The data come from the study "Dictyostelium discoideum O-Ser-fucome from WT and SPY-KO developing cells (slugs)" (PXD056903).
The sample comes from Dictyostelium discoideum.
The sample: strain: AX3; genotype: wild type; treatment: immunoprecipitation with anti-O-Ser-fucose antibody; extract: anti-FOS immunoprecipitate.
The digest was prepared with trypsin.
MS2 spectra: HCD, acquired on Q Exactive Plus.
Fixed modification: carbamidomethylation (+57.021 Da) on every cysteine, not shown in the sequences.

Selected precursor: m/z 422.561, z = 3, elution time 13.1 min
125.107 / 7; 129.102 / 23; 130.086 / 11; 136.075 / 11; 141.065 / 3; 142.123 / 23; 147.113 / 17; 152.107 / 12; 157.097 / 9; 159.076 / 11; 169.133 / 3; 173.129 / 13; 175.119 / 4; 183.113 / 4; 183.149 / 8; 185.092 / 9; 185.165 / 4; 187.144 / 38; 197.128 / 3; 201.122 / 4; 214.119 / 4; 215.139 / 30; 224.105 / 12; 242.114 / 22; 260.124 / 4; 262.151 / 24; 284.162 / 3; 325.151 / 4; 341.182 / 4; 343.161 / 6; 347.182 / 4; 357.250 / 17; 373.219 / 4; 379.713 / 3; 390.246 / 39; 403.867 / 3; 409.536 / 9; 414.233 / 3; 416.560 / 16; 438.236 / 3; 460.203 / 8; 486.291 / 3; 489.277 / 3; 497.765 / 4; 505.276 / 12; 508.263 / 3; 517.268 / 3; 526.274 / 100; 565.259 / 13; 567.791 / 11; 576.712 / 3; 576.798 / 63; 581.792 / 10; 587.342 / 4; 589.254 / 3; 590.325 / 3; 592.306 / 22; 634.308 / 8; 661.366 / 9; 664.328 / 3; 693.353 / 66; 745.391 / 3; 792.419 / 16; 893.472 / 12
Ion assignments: y1-18 = 129.102, y1-17 = 130.086, TG-18 internal = 141.065, y1 = 147.113, TG internal = 159.076, TV-28 internal = 173.129, TV-18 internal = 183.113, a2 = 187.144, b2-18 = 197.128, TV internal = 201.122, b2 = 215.139, TGT-18 internal = 242.114, TGT internal = 260.124, y6(2+) = 347.182, y3-17 = 373.219, y3 = 390.246, precursor-18(3+) = 416.560, y8-18(2+) = 438.236, y9(2+) = 497.765, y4 = 505.276, y10-18(2+) = 517.268, y10(2+) = 526.274, y11-18(2+) = 567.791, y11(2+) = 576.798, y5 = 592.306, y6 = 693.353, y7 = 792.419, y8 = 893.472
Top hit: LTGTTVTSDSRK
Conf.: 0.99
Close rivals: nothing close
Share of listed intensity explained: 68% | Cleavages seen: 10 of 11 | Organism: Dictyostelium discoideum | Measured neutral mass: 1264.661 Da
Probable co-eluting peptide: KSEDESTEPIK (3+, m/z 421.54): y3 = 357.250, b4 = 460.203, y4 = 486.291, y5 = 587.342